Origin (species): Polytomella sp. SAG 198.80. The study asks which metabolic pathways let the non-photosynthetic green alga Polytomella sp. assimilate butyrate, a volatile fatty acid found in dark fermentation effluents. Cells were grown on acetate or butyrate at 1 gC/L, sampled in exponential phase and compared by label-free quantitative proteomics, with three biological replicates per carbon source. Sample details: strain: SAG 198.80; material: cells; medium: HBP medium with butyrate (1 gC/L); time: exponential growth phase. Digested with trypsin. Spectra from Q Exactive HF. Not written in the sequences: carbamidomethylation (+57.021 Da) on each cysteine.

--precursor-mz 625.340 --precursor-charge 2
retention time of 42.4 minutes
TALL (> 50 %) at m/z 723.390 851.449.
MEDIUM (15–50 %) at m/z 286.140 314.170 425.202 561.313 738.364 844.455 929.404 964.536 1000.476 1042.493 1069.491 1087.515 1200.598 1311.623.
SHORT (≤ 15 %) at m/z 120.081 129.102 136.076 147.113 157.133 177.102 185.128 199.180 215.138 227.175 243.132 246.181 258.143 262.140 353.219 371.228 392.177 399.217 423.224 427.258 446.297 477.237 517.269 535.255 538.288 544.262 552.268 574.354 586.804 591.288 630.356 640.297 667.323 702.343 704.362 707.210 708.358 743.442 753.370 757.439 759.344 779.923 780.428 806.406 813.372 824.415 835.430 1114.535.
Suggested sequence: GDLIIAELYDK
Match probability: 0.99
Not ruled out: -
Mods: none; Backbone bonds with an ion: 8 of 10; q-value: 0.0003; Source protein: Phosphoenolpyruvate carboxylase (PPAR00522_LOCUS15599, A0A7S0V6Q7); Precursor neutral mass: 1248.665 Da; Stretches of unproven order: G1-L3
Peak identities: 129.10 is y1-18, 136.08 is imm Y, 147.11 is y1, 258.14 is a3, 262.14 is y2, 286.14 is b3, 314.17 is int IAE, 371.23 is a4, 399.22 is b4, 425.20 is y3, 477.24 is int AELY, 538.29 is y4, 667.32 is y5, 738.36 is y6, 851.45 is y7, 964.54 is y8